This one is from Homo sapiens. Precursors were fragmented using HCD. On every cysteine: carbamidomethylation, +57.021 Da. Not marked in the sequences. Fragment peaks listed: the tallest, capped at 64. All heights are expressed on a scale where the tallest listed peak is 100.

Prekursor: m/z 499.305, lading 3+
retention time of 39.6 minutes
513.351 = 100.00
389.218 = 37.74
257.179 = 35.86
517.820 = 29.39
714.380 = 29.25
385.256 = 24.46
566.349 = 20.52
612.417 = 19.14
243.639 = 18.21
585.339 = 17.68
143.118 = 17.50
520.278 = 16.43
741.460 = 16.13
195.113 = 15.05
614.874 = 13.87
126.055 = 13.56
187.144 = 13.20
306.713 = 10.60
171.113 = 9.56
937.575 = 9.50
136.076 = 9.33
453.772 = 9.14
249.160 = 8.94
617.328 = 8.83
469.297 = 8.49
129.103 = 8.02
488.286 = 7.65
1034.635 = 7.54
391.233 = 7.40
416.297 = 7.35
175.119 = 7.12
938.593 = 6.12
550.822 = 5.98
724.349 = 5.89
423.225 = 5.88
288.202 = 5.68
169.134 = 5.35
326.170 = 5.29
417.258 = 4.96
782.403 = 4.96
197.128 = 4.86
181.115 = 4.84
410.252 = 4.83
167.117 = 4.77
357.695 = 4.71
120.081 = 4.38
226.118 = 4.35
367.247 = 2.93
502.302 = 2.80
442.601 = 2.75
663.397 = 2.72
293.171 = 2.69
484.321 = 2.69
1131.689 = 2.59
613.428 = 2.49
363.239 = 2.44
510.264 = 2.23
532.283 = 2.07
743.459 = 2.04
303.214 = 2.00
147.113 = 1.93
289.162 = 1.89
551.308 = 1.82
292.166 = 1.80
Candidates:
- VAPPPPPVEVPIRK - very strong, 99%
Chemical formula: C71H118N18O17
Theoretical neutral mass: 1494.8922 Da
Explained intensity: 69%
Taxon: Homo sapiens
Precursor neutral mass: 1494.893 Da
Annotated peaks:
147.113: y1
303.214: y2
416.297: y3
513.351: y4
257.179: y4++
612.417: y5
306.713: y5++
741.460: y6
937.575: y8
469.297: y8++
1034.635: y9
517.820: y9++
1131.689: y10
566.349: y10++
614.874: y11++
410.252: y11+++
663.397: y12++
442.601: y12+++
171.113: b2
129.103: y1-H2O
143.118: a2
167.117: int(PP-CO)
169.134: int(PV-CO)
195.113: int(PP)
197.128: int(PV)
292.166: int(PPP)
326.170: int(PVE)
367.247: int(PIR)
389.218: int(PPPP)
391.233: int(PPPV)
423.225: int(PPVE)
488.286: int(PPPPV)
520.278: int(PPPVE)
585.339: int(PPPPPV)
617.328: int(PPPPVE)